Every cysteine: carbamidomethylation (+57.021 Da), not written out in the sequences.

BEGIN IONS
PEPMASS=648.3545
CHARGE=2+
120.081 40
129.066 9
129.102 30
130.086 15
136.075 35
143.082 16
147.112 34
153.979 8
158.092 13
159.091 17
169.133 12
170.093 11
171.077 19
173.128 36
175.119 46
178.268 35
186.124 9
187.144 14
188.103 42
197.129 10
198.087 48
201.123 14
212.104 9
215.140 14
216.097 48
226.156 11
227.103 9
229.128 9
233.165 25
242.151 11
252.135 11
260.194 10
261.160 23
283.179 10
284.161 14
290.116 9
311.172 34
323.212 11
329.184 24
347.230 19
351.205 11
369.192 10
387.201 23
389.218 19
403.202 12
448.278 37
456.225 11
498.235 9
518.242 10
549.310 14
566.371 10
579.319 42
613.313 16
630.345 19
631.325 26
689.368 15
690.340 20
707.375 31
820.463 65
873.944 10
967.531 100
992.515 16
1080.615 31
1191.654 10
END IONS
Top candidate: NTLFLQMTSLK
Confidence: high
Modified residues: none | Chemical formula: C58H98N14O17S | Monoisotopic mass: 1294.6955 Da | Error: -0.8 ppm | Intensity explained: 60% | Cleavages seen: 9 of 10 | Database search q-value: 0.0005 | Protein: IgM heavy chain VDJ region (X5J5L0) | Residues: 69-79 | Taxon: Mus musculus | Measured neutral mass: 1294.694 Da
Interpreted peaks:
* 120.081 = immonium F
* 129.102 = y1-H2O
* 130.086 = y1-NH3
* 147.112 = y1
* 173.128 = internal-SL-CO
* 187.144 = internal-TL-CO
* 188.103 = a2
* 197.129 = internal-TL-H2O
* 198.087 = b2-H2O
* 201.123 = internal-SL
* 215.140 = internal-TL
* 216.097 = b2
* 233.165 = internal-LF-CO
* 242.151 = internal-LQ
* 260.194 = y2
* 261.160 = internal-LF
* 311.172 = b3-H2O
* 329.184 = b3
* 347.230 = y3
* 389.218 = internal-FLQ
* 448.278 = y4
* 579.319 = y5
* 689.368 = y6-H2O
* 707.375 = y6
* 820.463 = y7
* 967.531 = y8
* 1080.615 = y9

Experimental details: Organisms in this study: Homo sapiens and Mus musculus. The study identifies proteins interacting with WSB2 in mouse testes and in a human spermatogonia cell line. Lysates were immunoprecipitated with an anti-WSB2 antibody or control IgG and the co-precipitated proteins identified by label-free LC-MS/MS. Recorded for this sample: material: testis lysate; treatment: control IgG pull-down. The digesting enzyme was trypsin. Mass spectrometer: Orbitrap Fusion Lumos. Multiply charged fragments may be listed at their singly charged m/z, since the data were charge-deconvoluted.